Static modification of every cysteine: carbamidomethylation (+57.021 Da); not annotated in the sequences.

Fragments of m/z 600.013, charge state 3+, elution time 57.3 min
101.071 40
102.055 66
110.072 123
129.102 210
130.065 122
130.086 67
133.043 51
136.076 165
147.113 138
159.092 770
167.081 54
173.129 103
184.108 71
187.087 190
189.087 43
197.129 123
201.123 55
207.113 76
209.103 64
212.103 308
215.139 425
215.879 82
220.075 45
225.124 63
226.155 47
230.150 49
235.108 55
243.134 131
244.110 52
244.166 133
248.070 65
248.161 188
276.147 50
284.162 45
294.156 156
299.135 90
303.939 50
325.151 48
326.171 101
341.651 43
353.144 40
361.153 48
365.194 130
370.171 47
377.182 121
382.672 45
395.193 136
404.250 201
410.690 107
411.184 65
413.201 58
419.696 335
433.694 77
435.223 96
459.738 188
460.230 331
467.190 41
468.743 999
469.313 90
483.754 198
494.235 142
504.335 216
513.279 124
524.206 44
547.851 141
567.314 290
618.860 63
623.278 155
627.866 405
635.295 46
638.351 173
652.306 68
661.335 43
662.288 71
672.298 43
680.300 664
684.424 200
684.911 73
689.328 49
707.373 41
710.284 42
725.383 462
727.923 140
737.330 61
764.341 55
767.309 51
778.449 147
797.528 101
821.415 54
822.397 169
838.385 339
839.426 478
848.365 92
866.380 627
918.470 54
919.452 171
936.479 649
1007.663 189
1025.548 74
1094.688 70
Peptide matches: {"ELTSICSPIISKPKPK": "99%"}
Mods: only the fixed ones; Formula: C80H140N20O24S; Monoisotopic mass: 1797.0070 Da; Share of listed intensity explained: 20%; Bonds covered: 9 of 15
Assignments: {"a2+": 215.139, "y11++": 627.866, "y9++": 504.335, "y1-H2O+": 129.102, "y9+": 1007.663, "y14++": 778.449, "y10++": 547.851, "y13++": 727.923, "y1+": 147.113, "y2+": 244.166, "b2+": 243.134, "b3-H2O+": 326.171, "y7+": 797.528, "y4+": 469.313, "y10+": 1094.688, "y1-NH3+": 130.086, "a1+": 102.055, "y11-H2O++": 618.860, "b2-H2O+": 225.124, "b4-H2O+": 413.201, "immonium C(cam)": 133.043, "y2-H2O+": 226.155}

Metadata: Species: Mus musculus. Proteins were cut into peptides with trypsin. Instrument = Q Exactive HF-X; fragmentation = HCD.